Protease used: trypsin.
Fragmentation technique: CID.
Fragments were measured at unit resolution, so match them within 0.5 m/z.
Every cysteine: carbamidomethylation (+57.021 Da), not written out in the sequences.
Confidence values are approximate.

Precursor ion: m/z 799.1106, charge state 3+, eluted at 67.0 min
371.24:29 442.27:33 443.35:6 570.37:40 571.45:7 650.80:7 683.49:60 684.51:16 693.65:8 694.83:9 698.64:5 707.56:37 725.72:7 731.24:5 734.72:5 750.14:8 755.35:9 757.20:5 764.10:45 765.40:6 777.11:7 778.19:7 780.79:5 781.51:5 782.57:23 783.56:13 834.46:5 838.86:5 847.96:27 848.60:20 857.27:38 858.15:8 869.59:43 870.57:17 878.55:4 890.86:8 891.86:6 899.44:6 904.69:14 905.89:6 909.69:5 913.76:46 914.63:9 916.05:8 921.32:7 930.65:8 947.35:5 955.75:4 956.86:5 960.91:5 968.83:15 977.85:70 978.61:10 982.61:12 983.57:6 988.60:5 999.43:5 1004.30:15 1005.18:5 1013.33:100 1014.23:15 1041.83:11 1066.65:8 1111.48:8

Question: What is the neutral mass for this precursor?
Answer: The calculation (m/z − 1.00728) × 3 returns 2394.310 Da.

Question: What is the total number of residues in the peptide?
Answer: Peptide length = 22 residues.

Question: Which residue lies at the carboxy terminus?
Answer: Arginine, R.

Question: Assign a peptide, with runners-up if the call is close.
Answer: AELPSREGLLSM[Oxidation]LLSVLQAPVR, probability 0.99

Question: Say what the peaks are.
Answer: 1013.33: b19++; 977.85: b18++; 683.49: y6; 913.76: b17++; 764.10: b14++; 869.59: y8; 570.37: y5; 857.27: b16++; 707.56: b13++; 442.27: y4; 371.24: y3; 847.96: b16-H2O++; 782.57: y7; 870.57: y8 M+1; 684.51: y6 M+1; 1004.30: b19-H2O++; 904.69: b17-H2O++; 783.56: y7 M+1; 982.61: y9; 1041.83: y19++; 694.83: y19+++; 1111.48: b21++; 1066.65: b10; 650.80: b12++; 571.45: y5 M+1; 443.35: y4 M+1; 983.57: y9 M+1; 765.40: b7-H2O

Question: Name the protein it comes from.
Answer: Large ribosomal subunit protein uL10 (rplJ, P42923), residues 127 to 148.

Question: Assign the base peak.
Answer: The peak at m/z 1013.33 is assigned to b19++, which represents the first 19 residues (AELPSREGLLSMLLSVLQA), charge 2+.

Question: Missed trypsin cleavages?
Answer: 1, on the C-terminal side of R6.

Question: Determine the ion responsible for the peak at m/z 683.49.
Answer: The m/z 683.49 peak is y6, meaning the last 6 residues (LQAPVR), charge 1+.